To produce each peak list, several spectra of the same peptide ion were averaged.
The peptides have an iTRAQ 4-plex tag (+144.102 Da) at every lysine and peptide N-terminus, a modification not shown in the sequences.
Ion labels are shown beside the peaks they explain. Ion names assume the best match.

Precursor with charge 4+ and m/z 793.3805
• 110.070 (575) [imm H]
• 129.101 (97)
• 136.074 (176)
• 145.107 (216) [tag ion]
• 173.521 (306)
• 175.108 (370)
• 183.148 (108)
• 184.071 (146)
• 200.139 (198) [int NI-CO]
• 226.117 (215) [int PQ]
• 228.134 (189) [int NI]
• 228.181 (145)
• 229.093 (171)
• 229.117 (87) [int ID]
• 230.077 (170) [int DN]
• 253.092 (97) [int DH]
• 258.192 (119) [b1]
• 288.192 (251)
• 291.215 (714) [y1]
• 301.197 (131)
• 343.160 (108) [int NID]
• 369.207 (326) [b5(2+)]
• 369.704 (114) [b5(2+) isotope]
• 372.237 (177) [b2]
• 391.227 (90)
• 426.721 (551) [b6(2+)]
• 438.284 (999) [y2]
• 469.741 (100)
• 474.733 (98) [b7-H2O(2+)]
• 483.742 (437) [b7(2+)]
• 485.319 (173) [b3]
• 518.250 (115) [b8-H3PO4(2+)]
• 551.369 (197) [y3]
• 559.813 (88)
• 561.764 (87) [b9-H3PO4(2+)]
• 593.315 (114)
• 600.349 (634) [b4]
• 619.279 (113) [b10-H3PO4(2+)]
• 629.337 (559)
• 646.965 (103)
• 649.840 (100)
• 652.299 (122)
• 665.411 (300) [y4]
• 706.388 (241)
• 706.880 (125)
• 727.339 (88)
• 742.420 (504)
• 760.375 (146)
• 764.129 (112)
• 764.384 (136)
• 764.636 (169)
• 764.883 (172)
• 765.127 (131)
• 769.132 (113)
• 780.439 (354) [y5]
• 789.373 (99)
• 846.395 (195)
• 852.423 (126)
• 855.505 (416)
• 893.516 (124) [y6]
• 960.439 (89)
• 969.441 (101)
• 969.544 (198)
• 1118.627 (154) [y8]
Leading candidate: LNIDHDNS(+79.97)SDDNDKTPQIDNIFK (confidence 65%); else LNIDHDNSS(+79.97)DDNDKTPQIDNIFK (confidence 30%)
The peaks do not settle the modification site.

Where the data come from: The sample was sourced from Plasmodium falciparum. Tandem mass spectra were obtained by HCD.